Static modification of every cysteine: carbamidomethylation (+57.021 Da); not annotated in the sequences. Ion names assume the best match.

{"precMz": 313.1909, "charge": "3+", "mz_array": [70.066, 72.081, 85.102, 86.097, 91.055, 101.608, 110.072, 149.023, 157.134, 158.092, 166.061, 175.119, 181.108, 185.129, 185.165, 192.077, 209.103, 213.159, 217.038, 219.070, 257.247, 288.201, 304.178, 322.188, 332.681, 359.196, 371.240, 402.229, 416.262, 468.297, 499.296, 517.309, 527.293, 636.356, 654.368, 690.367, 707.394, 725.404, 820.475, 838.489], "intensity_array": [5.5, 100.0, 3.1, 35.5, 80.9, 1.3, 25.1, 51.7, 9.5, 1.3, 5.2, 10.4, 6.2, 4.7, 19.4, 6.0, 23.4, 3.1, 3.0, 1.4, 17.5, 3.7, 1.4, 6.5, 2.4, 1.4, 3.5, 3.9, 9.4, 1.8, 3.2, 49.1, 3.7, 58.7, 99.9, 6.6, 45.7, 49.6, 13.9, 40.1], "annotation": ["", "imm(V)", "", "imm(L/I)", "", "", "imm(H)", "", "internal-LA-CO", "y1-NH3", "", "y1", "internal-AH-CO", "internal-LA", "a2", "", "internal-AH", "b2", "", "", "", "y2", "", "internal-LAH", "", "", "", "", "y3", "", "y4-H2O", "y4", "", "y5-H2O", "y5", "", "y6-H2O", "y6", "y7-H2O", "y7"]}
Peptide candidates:
  VLAHTQIR [confident]
Mods: none
Chemical formula: C41H72N14O11
Calculated monoisotopic mass: 936.5505 Da
Mass error: +0.4 ppm
Explained intensity: 76%
Cleavages seen: 7 of 7
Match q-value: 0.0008
Stretches of unproven order: none

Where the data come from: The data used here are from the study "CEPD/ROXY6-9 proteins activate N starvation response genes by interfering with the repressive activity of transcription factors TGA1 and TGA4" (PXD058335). The specimen is from Arabidopsis thaliana. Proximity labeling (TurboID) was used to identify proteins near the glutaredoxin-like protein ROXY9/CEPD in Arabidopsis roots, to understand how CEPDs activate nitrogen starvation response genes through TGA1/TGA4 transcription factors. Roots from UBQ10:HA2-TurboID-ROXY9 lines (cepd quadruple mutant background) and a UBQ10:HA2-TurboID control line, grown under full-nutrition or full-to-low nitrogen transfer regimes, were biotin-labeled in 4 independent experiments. Recorded for this sample: strain: Col-0; material: root; treatment: biotin 150 µM, 1 h; extract: streptavidin pull-down of biotinylated proteins. Proteins were digested with trypsin. Data acquired on Q Exactive HF. Where isotope peaks gave a fragment's charge, it was converted to its singly charged m/z.